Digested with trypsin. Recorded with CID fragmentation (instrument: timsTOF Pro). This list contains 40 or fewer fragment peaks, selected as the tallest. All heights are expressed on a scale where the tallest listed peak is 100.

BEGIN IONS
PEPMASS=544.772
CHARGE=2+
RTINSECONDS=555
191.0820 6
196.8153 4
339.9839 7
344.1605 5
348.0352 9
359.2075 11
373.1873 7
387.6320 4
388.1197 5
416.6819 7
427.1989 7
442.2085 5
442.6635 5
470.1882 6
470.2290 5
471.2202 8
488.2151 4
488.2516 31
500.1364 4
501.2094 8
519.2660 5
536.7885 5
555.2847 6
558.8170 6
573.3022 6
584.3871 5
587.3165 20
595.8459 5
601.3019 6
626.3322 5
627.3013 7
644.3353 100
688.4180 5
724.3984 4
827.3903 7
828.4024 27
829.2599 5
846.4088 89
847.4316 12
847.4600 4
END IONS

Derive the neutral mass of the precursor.
Subtract 1.00728 from the m/z and multiply the result by 2: 1087.529 Da.

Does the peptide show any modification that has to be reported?
Yes, this peptide has oxidation on W3.

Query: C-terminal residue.
Arginine, i.e. R.

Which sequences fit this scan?
EIW[+15.9949]GVEPSR, probable, 90%

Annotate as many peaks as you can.
644.34 y(6) | 846.41 y(7) | 488.25 y(4) | 828.40 y(7)-H2O | 587.32 y(5) | 359.21 y(3) | 471.22 y(4)-NH3 | 627.30 y(6)-NH3 | 427.20 b(3)-H2O | 827.39 b(7) | 373.19 int(IW[+15.9949]G) | 601.30 b(5) | 573.30 a(5) | 470.23 y(4)-H2O | 626.33 y(6)-H2O | 488.22 int(W[+15.9949]GVE)

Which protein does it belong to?
Glycogen phosphorylase, muscle form (PYGM, P11217), residues 824 to 832 (not unique: other genes encoding it, 1).

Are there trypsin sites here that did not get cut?
Zero.

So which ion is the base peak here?
m/z 644.3353 corresponds to y(6), i.e. the last 6 residues (GVEPSR), charge 1+.